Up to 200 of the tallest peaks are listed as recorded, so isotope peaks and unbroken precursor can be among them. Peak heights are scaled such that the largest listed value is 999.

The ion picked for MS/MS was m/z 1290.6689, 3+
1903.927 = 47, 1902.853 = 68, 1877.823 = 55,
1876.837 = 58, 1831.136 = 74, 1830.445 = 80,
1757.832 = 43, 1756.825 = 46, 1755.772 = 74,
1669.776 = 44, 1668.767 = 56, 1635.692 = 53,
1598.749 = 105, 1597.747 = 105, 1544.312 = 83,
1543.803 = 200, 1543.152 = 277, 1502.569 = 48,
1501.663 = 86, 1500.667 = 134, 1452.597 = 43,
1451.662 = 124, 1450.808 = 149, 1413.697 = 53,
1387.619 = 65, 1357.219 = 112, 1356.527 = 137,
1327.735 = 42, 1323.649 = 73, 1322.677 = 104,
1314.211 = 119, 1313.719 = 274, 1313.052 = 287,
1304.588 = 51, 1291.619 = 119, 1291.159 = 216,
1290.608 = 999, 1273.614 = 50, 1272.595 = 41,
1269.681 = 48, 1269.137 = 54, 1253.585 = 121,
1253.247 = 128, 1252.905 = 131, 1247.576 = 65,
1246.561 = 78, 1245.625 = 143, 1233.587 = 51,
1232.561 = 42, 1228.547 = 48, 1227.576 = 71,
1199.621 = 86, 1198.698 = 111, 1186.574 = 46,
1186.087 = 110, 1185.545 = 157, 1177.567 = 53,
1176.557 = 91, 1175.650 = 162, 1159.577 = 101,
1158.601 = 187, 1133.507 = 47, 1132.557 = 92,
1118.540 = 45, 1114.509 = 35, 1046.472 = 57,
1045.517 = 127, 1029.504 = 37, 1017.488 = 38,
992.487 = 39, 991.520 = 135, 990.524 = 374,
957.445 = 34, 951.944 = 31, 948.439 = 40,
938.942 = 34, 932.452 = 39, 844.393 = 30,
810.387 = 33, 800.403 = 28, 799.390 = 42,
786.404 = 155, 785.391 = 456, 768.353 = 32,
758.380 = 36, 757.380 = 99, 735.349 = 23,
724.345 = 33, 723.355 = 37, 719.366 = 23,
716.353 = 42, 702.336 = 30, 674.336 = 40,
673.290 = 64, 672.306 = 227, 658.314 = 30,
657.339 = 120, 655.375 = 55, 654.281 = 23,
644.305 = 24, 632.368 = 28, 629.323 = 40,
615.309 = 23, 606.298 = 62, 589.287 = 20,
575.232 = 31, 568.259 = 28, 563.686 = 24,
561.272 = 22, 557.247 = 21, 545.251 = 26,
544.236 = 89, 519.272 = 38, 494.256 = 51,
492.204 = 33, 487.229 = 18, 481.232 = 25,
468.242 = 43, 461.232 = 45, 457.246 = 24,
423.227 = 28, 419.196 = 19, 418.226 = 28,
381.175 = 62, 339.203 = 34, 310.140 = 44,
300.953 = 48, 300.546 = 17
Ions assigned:
418.23  y4
519.27  y5 +T
606.30  y6 +S
990.52  y10
1175.65  y12 +GK
1322.68  y13 +F
1830.45  y35++
423.23  b4
494.26  b5 +A
657.34  b6 +Y
785.39  b7 +Q
1045.52  b9 +PY
1158.60  b10 +L
1245.63  b11 +S
589.29  y6-NH3
768.35  b7-NH3
310.14  int. PPD
339.20  int. PQL
672.31  int. PPDAYQ
991.52  y10 13C
Top candidate: IPPDAYQPYLSPGTPQLEFSAFGAFGKPSSLSTAEAK - 90%
Modified residues: none; Calculated mass: 3868.9200 Da; Precursor mass error: +16.8 ppm; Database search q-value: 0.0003; From protein: Mitotic interactor and substrate of PLK1 (MISP, Q8IVT2); Protein positions: 420-456; Precursor neutral mass: 3868.985 Da; Residues whose order the peaks leave open: I1-P2, P3-D4, P8-Y9, P12-A24, G26-K27, P28-L31, A34-K37

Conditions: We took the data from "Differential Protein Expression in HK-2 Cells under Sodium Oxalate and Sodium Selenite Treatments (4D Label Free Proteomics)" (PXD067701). Sample: Homo sapiens. Human proximal tubular HK-2 cells were exposed to sodium oxalate (with sodium selenite also studied) to investigate oxalate-induced injury and ferroptosis by label-free proteomics. These runs hold untreated HK-2 cells and sodium oxalate-treated cells, three replicates each. Sample details: strain: HK-2; material: cells. The proteins were cleaved with trypsin. Mass spectrometer: Q Exactive. Fragmentation method: HCD.